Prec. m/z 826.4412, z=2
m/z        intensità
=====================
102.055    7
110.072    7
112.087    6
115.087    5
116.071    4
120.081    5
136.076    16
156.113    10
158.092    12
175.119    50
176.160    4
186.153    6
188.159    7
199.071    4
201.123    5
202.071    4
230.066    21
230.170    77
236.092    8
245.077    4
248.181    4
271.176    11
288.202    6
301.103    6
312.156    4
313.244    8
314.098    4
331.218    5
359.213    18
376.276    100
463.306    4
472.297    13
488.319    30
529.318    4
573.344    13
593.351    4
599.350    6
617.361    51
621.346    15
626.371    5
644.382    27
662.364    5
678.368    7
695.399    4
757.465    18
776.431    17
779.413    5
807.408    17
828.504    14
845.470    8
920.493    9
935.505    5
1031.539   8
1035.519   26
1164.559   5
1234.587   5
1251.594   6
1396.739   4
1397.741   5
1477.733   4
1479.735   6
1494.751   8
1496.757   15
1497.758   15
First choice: [TMT6plex]-YK[Succinyl]GELDESLLR
Estimated probability: 90%
Next best: nothing close
Mods: a TMT 6/10/11-plex tag on the N-terminus and succinylation on K2 | Monoisotopic mass: 1650.8668 Da | Mass error: +0.7 ppm | Intensity explained: 47% | Cleavages seen: 9 of 10
Assigned peaks: 102.055 immonium E; 112.087 immonium R-NH3; 136.076 immonium Y; 158.092 y1-NH3; 175.119 y1; 230.170 whole tag; 271.176 y2-NH3; 288.202 y2; 488.319 y4; 593.351 a2; 599.350 y5-H2O; 617.361 y5; 621.346 b2; 678.368 b3; 779.413 a4; 807.408 b4; 845.470 y7; 920.493 b5; 1031.539 y9; 1035.519 b6; 1164.559 b7; 1251.594 b8

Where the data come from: The sample was taken from Mus musculus. Conditions of this sample: strain: C57BL/6 background; material: tibialis anterior muscle; health: mixed: healthy and Duchenne muscular dystrophy models; time: 80 weeks of age; multiplexed genotypes: wild type, mdx, mdx52 (3 mice each); fraction: IEF fraction 15. Proteins were subjected to digestion with trypsin. Tandem mass spectra were obtained on Q Exactive by means of HCD fragmentation.